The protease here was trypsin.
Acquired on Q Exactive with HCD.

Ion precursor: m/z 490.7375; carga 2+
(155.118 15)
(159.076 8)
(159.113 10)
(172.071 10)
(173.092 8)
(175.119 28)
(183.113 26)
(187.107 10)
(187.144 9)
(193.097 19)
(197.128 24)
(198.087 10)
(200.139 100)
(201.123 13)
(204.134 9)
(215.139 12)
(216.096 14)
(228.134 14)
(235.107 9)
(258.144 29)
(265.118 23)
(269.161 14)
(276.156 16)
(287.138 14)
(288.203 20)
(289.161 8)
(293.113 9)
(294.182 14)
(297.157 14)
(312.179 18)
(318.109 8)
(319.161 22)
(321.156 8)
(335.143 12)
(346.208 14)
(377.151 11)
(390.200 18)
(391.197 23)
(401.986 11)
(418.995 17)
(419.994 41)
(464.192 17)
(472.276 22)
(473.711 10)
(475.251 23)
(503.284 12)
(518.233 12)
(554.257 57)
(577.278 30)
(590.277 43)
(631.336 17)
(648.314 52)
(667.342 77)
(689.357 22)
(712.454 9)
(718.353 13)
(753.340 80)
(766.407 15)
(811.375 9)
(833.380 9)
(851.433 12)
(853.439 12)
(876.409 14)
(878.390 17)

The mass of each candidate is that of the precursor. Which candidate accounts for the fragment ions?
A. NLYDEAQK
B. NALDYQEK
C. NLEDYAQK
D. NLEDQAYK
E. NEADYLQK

A.

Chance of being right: 0.95
Marked peaks: 200.139 is a(2); 753.340 is y(6); 590.277 is y(5); 258.144 is y(2)-NH3; 391.197 is b(3); 475.251 is y(4); 346.208 is y(3); 228.134 is b(2)